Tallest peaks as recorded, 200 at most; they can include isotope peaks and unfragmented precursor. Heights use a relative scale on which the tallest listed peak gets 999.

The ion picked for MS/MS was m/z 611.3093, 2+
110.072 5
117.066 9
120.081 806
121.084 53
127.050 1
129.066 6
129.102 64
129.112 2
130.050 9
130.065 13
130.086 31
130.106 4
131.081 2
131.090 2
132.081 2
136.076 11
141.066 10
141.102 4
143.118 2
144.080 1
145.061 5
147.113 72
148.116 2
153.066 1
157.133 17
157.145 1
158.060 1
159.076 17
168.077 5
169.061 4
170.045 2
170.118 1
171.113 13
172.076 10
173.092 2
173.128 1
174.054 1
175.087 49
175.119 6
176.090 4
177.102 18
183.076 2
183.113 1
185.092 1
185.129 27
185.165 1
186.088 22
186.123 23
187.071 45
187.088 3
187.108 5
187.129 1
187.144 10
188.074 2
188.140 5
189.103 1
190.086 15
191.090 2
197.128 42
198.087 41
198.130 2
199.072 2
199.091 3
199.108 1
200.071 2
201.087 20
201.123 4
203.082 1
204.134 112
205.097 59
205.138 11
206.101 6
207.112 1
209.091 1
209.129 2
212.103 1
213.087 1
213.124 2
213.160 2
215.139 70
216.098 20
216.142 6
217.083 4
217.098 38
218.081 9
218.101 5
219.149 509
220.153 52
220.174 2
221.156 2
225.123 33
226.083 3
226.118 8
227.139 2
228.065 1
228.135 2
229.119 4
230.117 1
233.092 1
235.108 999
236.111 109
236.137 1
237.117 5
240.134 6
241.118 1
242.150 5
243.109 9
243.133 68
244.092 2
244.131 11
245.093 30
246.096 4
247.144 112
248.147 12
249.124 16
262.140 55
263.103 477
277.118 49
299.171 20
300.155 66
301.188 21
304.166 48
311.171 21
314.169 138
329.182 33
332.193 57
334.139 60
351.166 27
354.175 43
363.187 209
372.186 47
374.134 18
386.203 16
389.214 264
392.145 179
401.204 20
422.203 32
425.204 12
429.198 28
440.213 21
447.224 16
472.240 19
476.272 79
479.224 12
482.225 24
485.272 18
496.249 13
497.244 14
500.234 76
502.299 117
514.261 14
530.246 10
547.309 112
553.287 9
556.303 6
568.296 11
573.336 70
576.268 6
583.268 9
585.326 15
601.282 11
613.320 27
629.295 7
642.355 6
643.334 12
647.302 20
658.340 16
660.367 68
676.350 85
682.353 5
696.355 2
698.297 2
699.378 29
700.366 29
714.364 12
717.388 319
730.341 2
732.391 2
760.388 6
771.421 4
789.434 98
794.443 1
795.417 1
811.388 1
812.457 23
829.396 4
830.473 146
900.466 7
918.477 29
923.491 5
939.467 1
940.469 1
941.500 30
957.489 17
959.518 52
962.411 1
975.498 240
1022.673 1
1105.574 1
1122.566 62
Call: DFELGSALGQGK
Match probability: 99%
Elemental formula: C53H84N14O19; Monoisotopic mass: 1220.6037 Da; Precursor error: +0.3 ppm; Share of listed intensity explained: 61%; Order not shown by the fragments: D1-F2
Peak labels:
235.108 a2
120.081 immonium F
263.103 b2
717.388 y8
389.214 y4
392.145 b3
830.473 y9
502.299 y5
204.134 y2
236.111 a2+i
147.113 y1
215.139 int EL-CO
573.336 y6
243.133 int EL
660.367 y7
300.155 int ELG
129.102 y1-H2O
332.193 y3
121.084 immonium F+i
959.518 y10
277.118 int FE
372.186 y4-NH3
198.087 int GSA-H2O
329.182 int LGSA
225.123 int EL-H2O
130.086 y1-NH3
245.093 b2-H2O
941.500 y10-H2O
699.378 y8-H2O
700.366 y8-NH3
185.129 int AL
186.123 y2-H2O
812.457 y9-H2O
186.088 int GQ
216.098 int GSA
299.171 int LGQ
485.272 y5-NH3
374.134 b3-H2O
157.133 int AL-CO
159.076 int SA
447.224 int FELG
249.124 int FE-CO
171.113 int LG
205.138 y2+i
141.066 int SA-H2O
243.109 int GQG
117.066 int GS-CO
216.142 int EL-CO+i
642.355 y7-H2O
145.061 int GS
187.108 y2-NH3
242.150 int ALG
246.096 b2-H2O+i
199.091 int GSA-H2O+i
143.118 int LG-CO
148.116 y1+i
131.081 int SA-CO
131.090 y1-NH3+i
127.050 int GS-H2O

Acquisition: Organisms in this study: Spodoptera frugiperda and Trichoplusia ni. Sample details: strain: Sf21; material: cells; extract: tryptic peptides, high pH reversed-phase prefractionated; method: MaxQuant Andromeda peak list, HCD FTMS. Cleavage enzyme: trypsin. The peak lists were processed by MaxQuant, which moves fragments of known charge to their 1+ m/z.